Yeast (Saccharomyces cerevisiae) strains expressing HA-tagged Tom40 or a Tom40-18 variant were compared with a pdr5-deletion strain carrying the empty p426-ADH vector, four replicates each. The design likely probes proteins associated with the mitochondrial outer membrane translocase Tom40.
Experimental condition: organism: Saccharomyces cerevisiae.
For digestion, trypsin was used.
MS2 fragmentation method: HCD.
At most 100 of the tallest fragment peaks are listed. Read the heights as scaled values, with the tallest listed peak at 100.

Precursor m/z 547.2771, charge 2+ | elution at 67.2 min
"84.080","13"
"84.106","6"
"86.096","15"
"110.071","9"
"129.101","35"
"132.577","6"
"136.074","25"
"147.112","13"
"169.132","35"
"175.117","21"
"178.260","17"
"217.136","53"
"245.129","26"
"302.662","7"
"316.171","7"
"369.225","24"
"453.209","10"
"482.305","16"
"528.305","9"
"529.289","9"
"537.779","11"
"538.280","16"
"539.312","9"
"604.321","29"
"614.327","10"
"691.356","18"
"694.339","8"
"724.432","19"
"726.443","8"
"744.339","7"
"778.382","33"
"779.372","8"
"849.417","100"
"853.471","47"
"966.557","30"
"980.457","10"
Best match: LMASSPQFGR
Est. probability: 99%
Modifications: none; Formula: C47H76N14O14S; Calculated mass: 1092.5386 Da; Mass error: +0.9 ppm; Backbone bonds with an ion: 6 of 9; Residues whose order the peaks leave open: P6-G9
Peak labels: y1 175.117; y5 604.321; y5²⁺ 302.662; y6 691.356; y7 778.382; y8 849.417; y9 980.457; b2 245.129; b3 316.171; a2 217.136; parent-H2O²⁺ 538.280; imm(L/I) 86.096